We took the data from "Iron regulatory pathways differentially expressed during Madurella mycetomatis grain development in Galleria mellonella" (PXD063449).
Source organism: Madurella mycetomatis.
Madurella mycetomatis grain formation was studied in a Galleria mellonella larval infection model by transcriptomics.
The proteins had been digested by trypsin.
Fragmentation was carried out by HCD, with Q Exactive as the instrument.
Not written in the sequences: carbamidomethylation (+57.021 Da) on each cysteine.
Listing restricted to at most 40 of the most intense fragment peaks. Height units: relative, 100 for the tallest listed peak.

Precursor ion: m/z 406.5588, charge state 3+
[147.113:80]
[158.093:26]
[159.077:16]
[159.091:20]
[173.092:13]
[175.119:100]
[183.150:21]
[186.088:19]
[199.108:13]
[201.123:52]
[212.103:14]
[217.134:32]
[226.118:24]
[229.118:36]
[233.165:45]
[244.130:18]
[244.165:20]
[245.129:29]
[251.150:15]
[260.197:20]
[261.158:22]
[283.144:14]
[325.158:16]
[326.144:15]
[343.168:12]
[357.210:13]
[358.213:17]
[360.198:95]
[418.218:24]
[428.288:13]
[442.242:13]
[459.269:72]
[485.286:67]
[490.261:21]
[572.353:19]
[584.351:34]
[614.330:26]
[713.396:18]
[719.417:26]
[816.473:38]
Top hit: SADKPFLVGQR [confident]
PTMs: none
Calculated monoisotopic mass: 1216.6564 Da
Error: -1.5 ppm
Matched intensity: 37%
Backbone bonds with an ion: 7 of 10
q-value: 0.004
Protein match: V-type proton ATPase catalytic subunit A (MMYC01_205756, A0A175W0H4)
Organism: Madurella mycetomatis
Observed mass: 1216.655 Da
Stretches of unproven order: S1-A2, D3-K4, G9-Q10
Peak identities:
175.12  y1
360.20  y3
459.27  y4
816.47  y7
719.42  y6
158.09  y1-17
572.35  y5
358.21  internal PFL
159.08  b2
442.24  y4-17
343.17  y3-17